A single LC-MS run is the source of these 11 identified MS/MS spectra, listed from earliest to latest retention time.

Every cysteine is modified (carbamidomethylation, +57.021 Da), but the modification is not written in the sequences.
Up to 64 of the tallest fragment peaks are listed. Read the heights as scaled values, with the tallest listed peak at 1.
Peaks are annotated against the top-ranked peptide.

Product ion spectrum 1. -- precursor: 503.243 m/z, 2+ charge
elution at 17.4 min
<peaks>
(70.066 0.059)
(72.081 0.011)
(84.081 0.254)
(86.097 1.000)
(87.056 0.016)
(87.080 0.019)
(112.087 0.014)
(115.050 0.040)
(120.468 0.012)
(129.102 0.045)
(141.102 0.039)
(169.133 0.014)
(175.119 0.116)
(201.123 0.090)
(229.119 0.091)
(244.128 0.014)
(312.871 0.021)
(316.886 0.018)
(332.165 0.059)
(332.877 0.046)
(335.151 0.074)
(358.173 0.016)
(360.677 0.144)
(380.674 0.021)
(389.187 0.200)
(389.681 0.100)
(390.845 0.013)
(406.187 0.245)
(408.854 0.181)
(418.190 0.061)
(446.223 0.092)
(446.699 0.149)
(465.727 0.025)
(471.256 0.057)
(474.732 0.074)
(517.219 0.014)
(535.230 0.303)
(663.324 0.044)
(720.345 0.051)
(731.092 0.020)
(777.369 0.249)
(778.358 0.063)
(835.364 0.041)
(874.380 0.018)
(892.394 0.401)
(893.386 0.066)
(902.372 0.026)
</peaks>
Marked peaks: 175.119: y1 +R | 335.151: y2 +C | 406.187: y3 +A | 535.230: y4 +E | 777.369: y5 +K[GG] | 389.187: y5²⁺ | 892.394: y6 +D | 446.699: y6²⁺ | 229.119: b2 +ID | 471.256: b3 +K[GG] | 517.219: y4-H2O | 380.674: y5-NH3²⁺ | 874.380: y6-H2O | 201.123: a2 | 358.173: int. DK[GG] | 86.097: Imm-L/I | 112.087: Imm-R-NH3
Assignment: IDK[GG]EACR (very high, 99%)
Calculated monoisotopic mass: 1004.4709 Da
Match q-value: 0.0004
Source protein: Coactosin-like protein (Cotl1, Q9CQI6)
Species: Mus musculus
Observed mass: 1004.471 Da

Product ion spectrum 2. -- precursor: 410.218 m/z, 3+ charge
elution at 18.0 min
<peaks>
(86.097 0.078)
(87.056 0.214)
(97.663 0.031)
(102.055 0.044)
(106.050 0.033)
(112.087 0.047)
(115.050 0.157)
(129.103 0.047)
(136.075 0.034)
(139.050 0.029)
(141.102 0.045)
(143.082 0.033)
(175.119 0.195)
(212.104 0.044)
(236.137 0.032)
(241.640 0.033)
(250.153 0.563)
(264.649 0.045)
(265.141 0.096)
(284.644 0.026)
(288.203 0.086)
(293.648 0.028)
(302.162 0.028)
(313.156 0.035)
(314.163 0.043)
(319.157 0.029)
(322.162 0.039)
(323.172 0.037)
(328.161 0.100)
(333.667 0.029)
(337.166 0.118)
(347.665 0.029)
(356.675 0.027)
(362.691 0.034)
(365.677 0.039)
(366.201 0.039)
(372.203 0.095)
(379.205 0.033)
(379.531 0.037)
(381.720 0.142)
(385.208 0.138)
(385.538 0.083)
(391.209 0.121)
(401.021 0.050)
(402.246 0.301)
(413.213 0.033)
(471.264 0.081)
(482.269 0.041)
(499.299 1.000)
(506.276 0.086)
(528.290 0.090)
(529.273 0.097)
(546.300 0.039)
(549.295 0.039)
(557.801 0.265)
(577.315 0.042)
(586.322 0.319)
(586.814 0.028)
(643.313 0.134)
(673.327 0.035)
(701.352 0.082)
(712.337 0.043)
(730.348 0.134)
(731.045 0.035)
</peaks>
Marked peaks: 175.119: y1 +R | 288.203: y2 +L | 402.246: y3 +N | 499.299: y4 +P | 250.153: y4²⁺ | 701.352: y6 +DS | 528.290: b3 +RK[GG]E | 264.649: b3²⁺ | 643.313: b4 +D | 322.162: b4²⁺ | 730.348: b5 +S | 365.677: b5²⁺ | 482.269: y4-NH3 | 241.640: y4-NH3²⁺ | 313.156: b4-H2O²⁺ | 712.337: b5-H2O | 356.675: b5-H2O²⁺ | 212.104: int. PN | 86.097: Imm-L/I | 87.056: Imm-N | 102.055: Imm-E | 112.087: Imm-R-NH3
Assignment: RK[GG]EDSPNLR (very high, 99%)
Calculated monoisotopic mass: 1227.6320 Da
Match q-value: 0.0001
Source protein: Glutathione S-transferase omega-1 (Gsto1, O09131)
Species: Mus musculus
Observed mass: 1227.632 Da

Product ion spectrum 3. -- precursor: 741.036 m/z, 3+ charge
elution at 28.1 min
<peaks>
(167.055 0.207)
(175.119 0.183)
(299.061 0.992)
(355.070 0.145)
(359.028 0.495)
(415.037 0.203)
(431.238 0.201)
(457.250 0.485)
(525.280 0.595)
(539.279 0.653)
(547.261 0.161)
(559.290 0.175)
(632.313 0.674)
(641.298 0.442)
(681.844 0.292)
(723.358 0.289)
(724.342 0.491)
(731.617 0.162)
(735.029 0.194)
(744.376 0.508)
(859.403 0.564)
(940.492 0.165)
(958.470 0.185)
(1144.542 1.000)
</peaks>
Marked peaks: 175.119: y1 +R | 457.250: y4 +PGQ | 744.376: y6 +TW | 859.403: y7 +D | 958.470: y8 +V | 1144.542: y10 +GE | 641.298: y11²⁺ +H | 940.492: b7 | 539.279: b8²⁺ +H | 632.313: b10²⁺ +GE | 681.844: b11²⁺ +V | 735.029: precursor-H2O³⁺
Assignment: RPTQNTK[GG]HGEVDTWPGQR (high, 90%)
Calculated monoisotopic mass: 2220.0784 Da
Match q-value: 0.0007
Source protein: Sterol regulatory element-binding protein 2 (Srebf2, Q3U1N2)
Species: Mus musculus
Observed mass: 2220.086 Da

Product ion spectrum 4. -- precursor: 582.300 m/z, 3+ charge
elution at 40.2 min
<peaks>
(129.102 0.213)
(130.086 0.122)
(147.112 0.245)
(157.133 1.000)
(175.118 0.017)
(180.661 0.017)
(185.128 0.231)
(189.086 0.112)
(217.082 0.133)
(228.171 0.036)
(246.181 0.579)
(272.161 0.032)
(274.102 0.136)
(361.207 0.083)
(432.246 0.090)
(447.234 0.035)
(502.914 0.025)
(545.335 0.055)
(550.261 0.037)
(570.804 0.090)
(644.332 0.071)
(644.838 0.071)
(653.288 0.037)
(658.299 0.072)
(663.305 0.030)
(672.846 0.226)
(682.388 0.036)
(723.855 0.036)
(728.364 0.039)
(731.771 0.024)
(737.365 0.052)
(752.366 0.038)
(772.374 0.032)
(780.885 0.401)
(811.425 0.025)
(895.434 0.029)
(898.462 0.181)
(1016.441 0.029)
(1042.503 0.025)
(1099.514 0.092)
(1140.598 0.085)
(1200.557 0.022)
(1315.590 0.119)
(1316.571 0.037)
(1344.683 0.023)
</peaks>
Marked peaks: 147.112: y1 +K | 246.181: y2 +V | 361.207: y3 +D | 432.246: y4 +A | 545.335: y5 +L | 682.388: y6 +H | 811.425: y7 +E | 898.462: y8 +S | 1140.598: y9 +K[GG] | 570.804: y9²⁺ | 644.332: y10²⁺ +F | 1344.683: y11 +G | 672.846: y11²⁺ | 737.365: y12²⁺ +E | 780.885: y13²⁺ +S | 185.128: b2 +AI | 272.161: b3 +S | 1200.557: b10 | 129.102: y1-H2O | 130.086: y1-NH3 | 228.171: y2-H2O | 728.364: y12-H2O²⁺ | 772.374: y13-NH3²⁺ | 157.133: a2 | 189.086: int. SE-CO | 217.082: int. SE | 274.102: int. SEG | 447.234: int. GFK[GG] | 644.838: y10²⁺+i
Assignment: AISEGFK[GG]SEHLADVK (very high, 99%)
Calculated monoisotopic mass: 1743.8792 Da
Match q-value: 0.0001
Observed mass: 1743.878 Da

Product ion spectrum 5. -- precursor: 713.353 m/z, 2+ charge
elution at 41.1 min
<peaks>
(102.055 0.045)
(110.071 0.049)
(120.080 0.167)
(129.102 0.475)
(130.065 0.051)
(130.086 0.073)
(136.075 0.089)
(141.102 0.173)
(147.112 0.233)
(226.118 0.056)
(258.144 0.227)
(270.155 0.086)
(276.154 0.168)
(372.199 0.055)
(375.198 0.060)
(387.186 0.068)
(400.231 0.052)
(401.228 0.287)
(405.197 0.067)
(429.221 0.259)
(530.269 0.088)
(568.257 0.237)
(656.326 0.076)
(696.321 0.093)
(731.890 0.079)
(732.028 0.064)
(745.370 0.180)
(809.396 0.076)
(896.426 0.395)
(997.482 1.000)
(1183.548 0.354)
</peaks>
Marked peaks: 147.112: y1 +K | 276.154: y2 +E | 405.197: y3 +E | 568.257: y4 +Y | 696.321: y5 +Q | 809.396: y6 +L | 896.426: y7 +S | 997.482: y8 +T | 1183.548: y9 +W | 429.221: b2 +K[GG]W | 530.269: b3 +T | 129.102: y1-H2O | 130.086: y1-NH3 | 258.144: y2-H2O | 387.186: y3-H2O | 401.228: a2 | 102.055: Imm-E | 136.075: Imm-Y
Assignment: K[GG]WTSLQYEEK (very high, 99%)
Calculated monoisotopic mass: 1424.6936 Da
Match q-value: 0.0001
Source protein: E3 ubiquitin-protein ligase RNF213 (Rnf213, E9Q555)
Species: Mus musculus
Observed mass: 1424.691 Da

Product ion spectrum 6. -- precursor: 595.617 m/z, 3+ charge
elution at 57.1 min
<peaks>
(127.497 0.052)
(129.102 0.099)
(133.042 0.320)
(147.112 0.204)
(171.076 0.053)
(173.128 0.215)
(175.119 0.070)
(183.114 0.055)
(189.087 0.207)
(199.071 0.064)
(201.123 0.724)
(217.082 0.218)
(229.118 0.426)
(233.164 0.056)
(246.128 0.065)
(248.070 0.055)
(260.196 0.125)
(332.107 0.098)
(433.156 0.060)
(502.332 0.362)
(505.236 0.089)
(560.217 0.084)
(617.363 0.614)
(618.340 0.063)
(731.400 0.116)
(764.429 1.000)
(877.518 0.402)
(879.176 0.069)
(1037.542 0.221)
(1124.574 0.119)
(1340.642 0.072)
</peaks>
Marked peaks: 147.112: y1 +K | 260.196: y2 +L | 502.332: y3 +K[GG] | 617.363: y4 +D | 764.429: y5 +F | 877.518: y6 +L | 1037.542: y7 +C | 1124.574: y8 +S | 1340.642: y10 +DT | 229.118: b2 +VE | 560.217: b5 +SED | 129.102: y1-H2O | 201.123: a2 | 171.076: int. TS-H2O | 189.087: int. TS | 199.071: int. ES-H2O | 217.082: int. ES | 248.070: int. SC | 332.107: int. SED | 433.156: int. SEDT | 505.236: int. FDK[GG] | 133.042: Imm-C(cam)
Assignment: VESEDTSCLFDK[GG]LK (very high, 99%)
Calculated monoisotopic mass: 1783.8298 Da
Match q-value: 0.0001
Source protein: Hypoxia-inducible factor 1-alpha (Hif1a, Q61221)
Species: Mus musculus
Observed mass: 1783.829 Da

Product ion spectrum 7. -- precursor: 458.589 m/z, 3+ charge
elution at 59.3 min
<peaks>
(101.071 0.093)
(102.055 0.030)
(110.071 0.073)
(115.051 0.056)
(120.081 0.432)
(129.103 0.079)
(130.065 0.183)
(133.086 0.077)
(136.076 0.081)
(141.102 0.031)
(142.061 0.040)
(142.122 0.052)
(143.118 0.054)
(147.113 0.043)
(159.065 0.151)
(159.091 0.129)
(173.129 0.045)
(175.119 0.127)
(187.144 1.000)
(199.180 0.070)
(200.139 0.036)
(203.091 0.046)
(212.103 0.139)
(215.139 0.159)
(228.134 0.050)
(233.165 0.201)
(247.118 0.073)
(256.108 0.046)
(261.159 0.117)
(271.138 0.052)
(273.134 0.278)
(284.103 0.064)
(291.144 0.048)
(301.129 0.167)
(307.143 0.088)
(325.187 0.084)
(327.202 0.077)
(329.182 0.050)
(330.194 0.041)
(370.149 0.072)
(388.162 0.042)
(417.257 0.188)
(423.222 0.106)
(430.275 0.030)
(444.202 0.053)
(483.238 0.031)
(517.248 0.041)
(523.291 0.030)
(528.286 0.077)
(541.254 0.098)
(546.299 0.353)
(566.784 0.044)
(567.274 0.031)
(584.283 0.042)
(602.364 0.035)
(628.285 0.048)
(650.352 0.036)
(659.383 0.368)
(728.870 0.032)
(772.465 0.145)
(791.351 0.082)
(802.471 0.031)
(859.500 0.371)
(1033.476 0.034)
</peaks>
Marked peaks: 175.119: y1 +R | 417.257: y2 +K[GG] | 546.299: y3 +E | 659.383: y4 +L | 330.194: y4²⁺ | 772.465: y5 +L | 859.500: y6 +S | 523.291: y7²⁺ +W | 215.139: b2 +TI | 329.182: b3 +N | 528.286: y3-H2O | 584.283: b5-H2O | 187.144: a2 | 200.139: int. IN-CO | 228.134: int. IN | 273.134: int. NW-CO | 301.129: int. NW | 370.149: int. NWS-H2O | 388.162: int. NWS | 102.055: Imm-E | 159.091: Imm-W
Assignment: TINWSLLEK[GG]R (very high, 99%)
Calculated monoisotopic mass: 1372.7463 Da
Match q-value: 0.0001
Source protein: Protein kinase C delta type (Prkcd, P28867)
Species: Mus musculus
Observed mass: 1372.745 Da

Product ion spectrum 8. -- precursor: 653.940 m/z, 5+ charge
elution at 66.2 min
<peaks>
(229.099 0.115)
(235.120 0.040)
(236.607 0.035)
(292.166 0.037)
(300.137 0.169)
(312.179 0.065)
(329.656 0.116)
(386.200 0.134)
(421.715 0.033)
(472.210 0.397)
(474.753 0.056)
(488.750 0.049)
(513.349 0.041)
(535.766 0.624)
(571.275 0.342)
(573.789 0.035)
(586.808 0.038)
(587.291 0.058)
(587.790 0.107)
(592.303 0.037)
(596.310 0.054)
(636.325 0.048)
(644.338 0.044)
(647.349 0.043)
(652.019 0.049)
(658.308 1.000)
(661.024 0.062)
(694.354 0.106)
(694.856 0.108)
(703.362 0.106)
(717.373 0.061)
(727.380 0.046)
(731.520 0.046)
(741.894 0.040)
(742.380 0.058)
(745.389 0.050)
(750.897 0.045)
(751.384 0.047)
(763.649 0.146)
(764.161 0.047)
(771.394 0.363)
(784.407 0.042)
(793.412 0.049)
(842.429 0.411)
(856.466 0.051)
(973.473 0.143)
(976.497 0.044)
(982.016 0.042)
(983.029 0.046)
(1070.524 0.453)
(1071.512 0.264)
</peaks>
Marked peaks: 312.179: y2 +HR | 472.210: y3 +C | 236.607: y3²⁺ | 571.275: y4 +V | 658.308: y5 +S | 329.656: y5²⁺ | 771.394: y6 +L | 386.200: y6²⁺ | 842.429: y7 +A | 421.715: y7²⁺ | 973.473: y8 +M | 1070.524: y9 +P | 535.766: y9²⁺ | 592.303: y10²⁺ +L | 703.362: b13²⁺ | 784.407: y13-NH3²⁺ | 587.291: b11-H2O²⁺ | 587.790: b11-NH3²⁺ | 694.354: b13-H2O²⁺ | 694.856: b13-NH3²⁺ | 750.897: b14-H2O²⁺ | 751.384: b14-NH3²⁺ | 229.099: int. PM | 235.120: int. PH | 292.166: int. YK | 300.137: int. PMA
Assignment: NTSSNRPLSPHLTIYKWSLPMALSVCHR (high, 90%)
Calculated monoisotopic mass: 3264.6648 Da
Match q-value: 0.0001
Source protein: Succinate dehydrogenase cytochrome b560 subunit, mitochondrial (Sdhc, Q9CZB0)
Species: Mus musculus
Observed mass: 3264.664 Da

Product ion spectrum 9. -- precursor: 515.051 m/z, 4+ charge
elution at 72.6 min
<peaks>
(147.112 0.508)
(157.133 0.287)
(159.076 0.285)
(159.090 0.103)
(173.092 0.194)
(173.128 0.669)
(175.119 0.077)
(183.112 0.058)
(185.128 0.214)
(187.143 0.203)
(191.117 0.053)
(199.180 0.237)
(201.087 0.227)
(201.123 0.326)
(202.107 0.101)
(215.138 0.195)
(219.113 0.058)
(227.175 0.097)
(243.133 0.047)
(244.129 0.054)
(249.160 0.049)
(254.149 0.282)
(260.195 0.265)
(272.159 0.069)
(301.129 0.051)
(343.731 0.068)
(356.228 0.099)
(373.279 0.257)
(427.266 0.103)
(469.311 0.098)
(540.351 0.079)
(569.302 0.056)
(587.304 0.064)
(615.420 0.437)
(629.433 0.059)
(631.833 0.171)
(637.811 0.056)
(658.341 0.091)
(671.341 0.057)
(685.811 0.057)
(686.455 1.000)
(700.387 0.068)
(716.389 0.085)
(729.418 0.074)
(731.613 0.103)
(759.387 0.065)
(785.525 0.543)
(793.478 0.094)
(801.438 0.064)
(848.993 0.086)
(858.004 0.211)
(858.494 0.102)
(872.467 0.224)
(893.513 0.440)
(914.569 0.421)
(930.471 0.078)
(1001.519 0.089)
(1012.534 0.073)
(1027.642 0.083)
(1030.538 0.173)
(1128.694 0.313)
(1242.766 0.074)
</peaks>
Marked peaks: 147.112: y1 +K | 260.195: y2 +I | 373.279: y3 +L | 187.143: y3²⁺ | 615.420: y4 +K[GG] | 686.455: y5 +A | 343.731: y5²⁺ | 785.525: y6 +V | 914.569: y7 +E | 1027.642: y8 +L | 1128.694: y9 +T | 793.478: y13²⁺ | 858.004: y14²⁺ +E | 893.513: y15²⁺ +A | 159.076: b2 +AS | 272.159: b3 +L | 1030.538: b10 | 848.993: y14-H2O²⁺ | 254.149: b3-H2O | 1012.534: b10-H2O | 157.133: int. LA-CO | 173.092: int. AE-CO | 173.128: int. SL-CO | 183.112: int. SL-H2O | 185.128: int. LA | 199.180: int. LI-CO | 201.087: int. AE | 201.123: int. SL | 215.138: int. IT | 227.175: int. LI | 243.133: int. LE | 244.129: int. DK | 356.228: int. K[GG]L | 427.266: int. AK[GG]L | 469.311: int. K[GG]LI | 540.351: int. AK[GG]LI
Assignment: ASLAETDKITLEVAK[GG]LIK (very high, 99%)
Calculated monoisotopic mass: 2056.1780 Da
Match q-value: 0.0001
Source protein: V-type proton ATPase catalytic subunit A (Atp6v1a, P50516)
Species: Mus musculus
Observed mass: 2056.175 Da

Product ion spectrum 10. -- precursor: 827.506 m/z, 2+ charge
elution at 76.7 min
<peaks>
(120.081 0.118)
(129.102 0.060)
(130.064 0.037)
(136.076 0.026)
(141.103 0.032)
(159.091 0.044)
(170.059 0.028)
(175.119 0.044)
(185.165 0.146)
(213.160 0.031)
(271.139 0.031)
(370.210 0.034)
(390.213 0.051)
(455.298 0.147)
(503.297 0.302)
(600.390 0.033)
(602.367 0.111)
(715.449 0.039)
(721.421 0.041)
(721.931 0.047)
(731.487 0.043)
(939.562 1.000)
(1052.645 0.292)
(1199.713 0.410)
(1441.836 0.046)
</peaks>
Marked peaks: 175.119: y1 +R | 939.562: y8 | 1052.645: y9 +L | 1199.713: y10 +F | 213.160: b2 +LV | 455.298: b3 +K[GG] | 602.367: b4 +F | 715.449: b5 +L | 185.165: a2 | 390.213: int. K[GG]F | 503.297: int. K[GG]FL | 120.081: Imm-F
Assignment: LVK[GG]FLPEILALQR (very high, 99%)
Calculated monoisotopic mass: 1652.9978 Da
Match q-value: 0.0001
Observed mass: 1652.997 Da

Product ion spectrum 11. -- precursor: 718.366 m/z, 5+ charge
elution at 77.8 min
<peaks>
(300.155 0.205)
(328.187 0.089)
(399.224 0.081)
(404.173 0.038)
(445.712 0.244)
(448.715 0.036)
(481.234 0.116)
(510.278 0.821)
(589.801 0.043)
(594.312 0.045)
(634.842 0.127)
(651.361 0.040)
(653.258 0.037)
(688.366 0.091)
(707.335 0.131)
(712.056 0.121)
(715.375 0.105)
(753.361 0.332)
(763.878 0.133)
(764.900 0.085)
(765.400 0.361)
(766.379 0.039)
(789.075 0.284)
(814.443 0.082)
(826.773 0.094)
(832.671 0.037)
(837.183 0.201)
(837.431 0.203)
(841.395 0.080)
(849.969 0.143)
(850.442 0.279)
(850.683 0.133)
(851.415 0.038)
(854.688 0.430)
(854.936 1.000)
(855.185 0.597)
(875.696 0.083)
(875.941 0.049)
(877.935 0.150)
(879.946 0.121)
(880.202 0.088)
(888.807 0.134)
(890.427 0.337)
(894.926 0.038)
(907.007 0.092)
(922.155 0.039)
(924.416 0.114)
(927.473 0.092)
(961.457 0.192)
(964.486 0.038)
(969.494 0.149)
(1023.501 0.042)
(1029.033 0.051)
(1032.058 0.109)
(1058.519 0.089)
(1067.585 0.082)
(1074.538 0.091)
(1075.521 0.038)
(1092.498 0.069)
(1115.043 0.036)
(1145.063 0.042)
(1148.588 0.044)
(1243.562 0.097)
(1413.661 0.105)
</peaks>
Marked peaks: 510.278: y4 | 753.361: y7 +GAD | 890.427: y8 +H | 445.712: y8²⁺ | 961.457: y9 +A | 481.234: y9²⁺ | 1074.538: y10 +L | 594.312: y11²⁺ +L | 715.375: y13²⁺ +EL | 814.443: y15²⁺ +VV | 849.969: y16²⁺ +A | 1032.058: y20²⁺ | 688.366: y20³⁺ | 1067.585: y21²⁺ +A | 712.056: y21³⁺ | 765.400: y22³⁺ +C | 789.075: y23³⁺ +A | 826.773: y24³⁺ +L | 888.807: y26³⁺ +VS | 924.416: b9 | 404.173: b8-H2O²⁺ | 1092.498: b11-H2O | 328.187: int. VVE | 399.224: int. AVVE
Assignment: ATANNDHTVVSLACAGGHLAVVELLLAHGADPTHR (high, 90%)
Calculated monoisotopic mass: 3586.8063 Da
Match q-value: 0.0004
Observed mass: 3586.794 Da

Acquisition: The sample was sourced from Mus musculus. The protease used was trypsin. Mass spectrometer Q Exactive, fragmentation HCD.